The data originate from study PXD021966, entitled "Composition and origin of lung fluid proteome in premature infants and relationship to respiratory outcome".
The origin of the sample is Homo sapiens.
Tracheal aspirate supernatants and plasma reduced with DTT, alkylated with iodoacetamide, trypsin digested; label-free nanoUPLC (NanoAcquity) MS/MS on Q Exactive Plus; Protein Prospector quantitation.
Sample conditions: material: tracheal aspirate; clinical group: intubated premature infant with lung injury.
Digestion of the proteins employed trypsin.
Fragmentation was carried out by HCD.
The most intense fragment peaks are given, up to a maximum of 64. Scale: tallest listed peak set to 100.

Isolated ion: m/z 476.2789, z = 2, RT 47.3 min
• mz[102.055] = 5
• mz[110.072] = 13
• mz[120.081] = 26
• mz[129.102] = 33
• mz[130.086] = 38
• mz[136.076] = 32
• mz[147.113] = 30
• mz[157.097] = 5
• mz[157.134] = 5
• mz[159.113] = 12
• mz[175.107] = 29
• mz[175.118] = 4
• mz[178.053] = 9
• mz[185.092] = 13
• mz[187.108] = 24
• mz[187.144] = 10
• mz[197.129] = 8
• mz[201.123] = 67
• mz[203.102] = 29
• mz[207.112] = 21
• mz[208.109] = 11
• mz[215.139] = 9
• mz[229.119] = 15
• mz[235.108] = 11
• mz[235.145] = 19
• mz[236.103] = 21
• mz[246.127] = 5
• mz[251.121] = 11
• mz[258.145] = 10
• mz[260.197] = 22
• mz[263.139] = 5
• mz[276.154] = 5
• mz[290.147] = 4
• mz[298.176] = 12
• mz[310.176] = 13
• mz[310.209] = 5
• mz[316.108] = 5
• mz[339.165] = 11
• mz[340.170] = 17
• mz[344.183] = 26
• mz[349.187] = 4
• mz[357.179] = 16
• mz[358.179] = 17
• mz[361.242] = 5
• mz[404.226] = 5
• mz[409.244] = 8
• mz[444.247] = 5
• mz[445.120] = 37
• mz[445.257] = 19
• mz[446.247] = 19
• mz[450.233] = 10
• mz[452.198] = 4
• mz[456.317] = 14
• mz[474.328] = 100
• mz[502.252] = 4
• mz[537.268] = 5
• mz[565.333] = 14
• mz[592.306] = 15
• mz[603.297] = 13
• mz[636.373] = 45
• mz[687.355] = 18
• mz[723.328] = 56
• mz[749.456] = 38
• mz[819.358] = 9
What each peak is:
147.113	y1+ +K
310.176	y2+ +Y
409.244	y3+ +V
565.333	y5+ +GV
636.373	y6+ +A
749.456	y7+ +I
203.102	b2+ +TT
444.247	b5+ +IAG
129.102	y1-H2O+
130.086	y1-NH3+
185.092	b2-H2O+
298.176	b3-H2O+
175.107	a2+
136.076	Y immonium
Rank 1: TTIAGVVYK [near certain, 99%]
Modified residues: none; Molecular formula: C44H74N10O13; Precursor mass error: -0.5 ppm; Matched intensity: 30%; Bonds covered: 7 of 8; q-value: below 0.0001; Protein's organism: Homo sapiens; Residues the ladder does not order: none